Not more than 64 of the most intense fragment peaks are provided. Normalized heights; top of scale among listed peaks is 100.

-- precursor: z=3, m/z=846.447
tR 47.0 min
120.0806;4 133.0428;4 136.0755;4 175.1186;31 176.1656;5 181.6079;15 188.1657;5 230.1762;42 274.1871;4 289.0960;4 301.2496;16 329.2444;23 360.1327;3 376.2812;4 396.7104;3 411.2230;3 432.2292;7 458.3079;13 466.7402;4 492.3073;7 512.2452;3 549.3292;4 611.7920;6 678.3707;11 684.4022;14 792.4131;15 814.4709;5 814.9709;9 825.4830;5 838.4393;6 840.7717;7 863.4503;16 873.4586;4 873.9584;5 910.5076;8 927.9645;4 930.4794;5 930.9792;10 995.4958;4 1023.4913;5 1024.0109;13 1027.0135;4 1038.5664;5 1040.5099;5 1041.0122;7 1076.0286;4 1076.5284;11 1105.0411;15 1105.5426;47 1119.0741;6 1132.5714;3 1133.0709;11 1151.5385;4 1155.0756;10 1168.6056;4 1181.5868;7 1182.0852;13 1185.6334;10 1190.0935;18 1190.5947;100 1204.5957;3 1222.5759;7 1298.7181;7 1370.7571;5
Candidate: [TMT6plex]-VYGENAC[Carbamidomethyl]QALFQSRPEAIVR (prob. 0.99)
Chemical formula: C108[13C]4H178N31[15N]O33S
Calculated monoisotopic mass: 2536.3059 Da
Backbone bonds with an ion: 14 of 19
From protein: Uncharacterized tRNA/rRNA methyltransferase YfiF (yfiF, P0AGJ6)
Location: 110-129
Protein's organism: Escherichia coli
Observed mass: 2536.319 Da
Order taken from the database: L10-R14, P15-E16
Ions assigned: immonium F at 120.0806; immonium C(cam) at 133.0428; immonium Y at 136.0755; y(1)+ at 175.1186; y(2)+ at 274.1871; a(1)+ at 301.2496; b(1)+ at 329.2444; int. AC[Carbamidomethyl]Q at 360.1327; int. PEAI at 411.2230; y(4)+ at 458.3079; b(2)+ at 492.3073; b(3)+ at 549.3292; b(4)+ at 678.3707; y(6)+ at 684.4022; b(5)+ at 792.4131; prec-NH3+++ at 840.7717; b(6)+ at 863.4503; y(15)++ at 873.4586; y(15)++ isotope at 873.9584; y(8)-NH3+ at 910.5076; y(16)++ at 930.4794; y(16)++ isotope at 930.9792; b(7)+ at 1023.4913; y(9)-NH3+ at 1038.5664; b(16)++ at 1040.5099; b(16)++ isotope at 1041.0122; b(17)++ at 1076.0286; y(19)++ at 1105.0411; b(18)++ at 1132.5714; b(8)+ at 1151.5385; b(19)++ at 1182.0852; y(10)-NH3+ at 1185.6334; b(9)+ at 1222.5759; y(11)-NH3+ at 1298.7181

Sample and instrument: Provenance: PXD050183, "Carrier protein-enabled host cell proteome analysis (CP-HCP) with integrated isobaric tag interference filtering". Sampled organism(s): Escherichia coli. The sample: strain: DH5-alpha; material: cell lysate digest; medium: LB broth. Protease used: trypsin. Acquisition: HCD on Orbitrap Fusion.